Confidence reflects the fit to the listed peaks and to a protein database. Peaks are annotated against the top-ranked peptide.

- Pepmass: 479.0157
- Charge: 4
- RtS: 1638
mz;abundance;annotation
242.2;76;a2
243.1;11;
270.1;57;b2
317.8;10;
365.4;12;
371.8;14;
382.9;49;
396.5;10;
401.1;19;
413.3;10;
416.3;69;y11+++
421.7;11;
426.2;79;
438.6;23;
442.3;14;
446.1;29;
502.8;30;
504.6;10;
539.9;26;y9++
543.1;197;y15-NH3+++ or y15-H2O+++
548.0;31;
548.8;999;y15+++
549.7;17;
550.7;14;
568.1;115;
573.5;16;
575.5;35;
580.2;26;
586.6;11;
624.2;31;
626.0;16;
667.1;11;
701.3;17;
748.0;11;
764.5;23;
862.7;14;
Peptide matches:
1. [+57.0215]-VIPENGPAAQDPHKVKR, 80%
2. none of these, 20%

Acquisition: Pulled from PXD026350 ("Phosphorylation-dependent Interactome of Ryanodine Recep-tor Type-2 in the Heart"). The sample originates from Mus musculus. The study maps proteins that bind the cardiac ryanodine receptor RyR2 in mouse ventricles and asks how phosphorylation at serine 2814 changes these interactions. Wild-type ventricular lysates were pulled down with anti-RyR2 antibody, IgG isotype control or beads only. Parallel anti-RyR2 pull-downs were done from wild-type, S2814A (non-phosphorylatable) and S2814D (phosphomimetic) knock-in mice. Conditions of this sample: material: heart ventricle lysate. The proteins had been digested by trypsin. Instrument = LTQ Orbitrap Discovery; fragmentation = CID. Fragment tolerance: 0.5 m/z.